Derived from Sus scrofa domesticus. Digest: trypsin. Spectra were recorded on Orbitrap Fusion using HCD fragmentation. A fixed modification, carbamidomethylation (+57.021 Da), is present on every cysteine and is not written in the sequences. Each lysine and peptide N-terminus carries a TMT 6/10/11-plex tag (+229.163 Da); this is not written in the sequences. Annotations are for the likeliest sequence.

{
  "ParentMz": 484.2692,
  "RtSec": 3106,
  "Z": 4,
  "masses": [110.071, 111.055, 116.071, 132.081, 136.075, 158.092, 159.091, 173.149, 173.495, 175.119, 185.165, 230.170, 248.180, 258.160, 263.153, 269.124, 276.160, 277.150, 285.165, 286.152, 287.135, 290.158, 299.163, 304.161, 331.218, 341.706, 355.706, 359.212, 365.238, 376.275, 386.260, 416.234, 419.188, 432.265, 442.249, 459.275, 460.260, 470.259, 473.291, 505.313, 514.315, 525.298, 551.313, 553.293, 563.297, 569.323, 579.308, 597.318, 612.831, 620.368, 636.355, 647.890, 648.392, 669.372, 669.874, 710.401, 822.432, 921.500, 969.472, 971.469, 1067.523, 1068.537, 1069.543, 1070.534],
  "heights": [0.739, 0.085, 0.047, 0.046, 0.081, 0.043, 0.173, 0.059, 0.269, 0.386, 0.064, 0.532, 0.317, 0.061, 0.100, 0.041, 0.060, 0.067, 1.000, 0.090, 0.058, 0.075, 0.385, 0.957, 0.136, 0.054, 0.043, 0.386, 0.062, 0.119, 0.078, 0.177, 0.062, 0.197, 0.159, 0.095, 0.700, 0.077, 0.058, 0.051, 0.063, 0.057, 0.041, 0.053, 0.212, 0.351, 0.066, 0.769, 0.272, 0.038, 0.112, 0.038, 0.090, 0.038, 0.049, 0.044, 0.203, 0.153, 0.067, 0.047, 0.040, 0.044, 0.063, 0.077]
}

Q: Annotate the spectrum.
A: 110.071 immonium H | 136.075 immonium Y | 158.092 y1-NH3 | 159.091 immonium W | 175.119 y1 | 230.170 tag ion | 286.152 y2-H2O | 287.135 y2-NH3 | 290.158 b3-H2O^2 | 299.163 b3^2 | 304.161 y2 | 331.218 a1 | 355.706 b4^2 | 359.212 b1 | 419.188 y3 | 432.265 a2 | 442.249 b2-H2O | 460.260 b2 | 470.259 y5^2 | 473.291 int(KD) | 563.297 y6^2 | 569.323 a3 | 579.308 b3-H2O | 597.318 b3 | 612.831 y7^2 | 636.355 int(YKD) | 669.372 y8^2 | 669.874 y8^2 M+1 | 710.401 b4 | 822.432 int(WYKD) | 921.500 y5-H2O

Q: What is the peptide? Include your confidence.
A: ETHIVWYKDER (confidence 99%)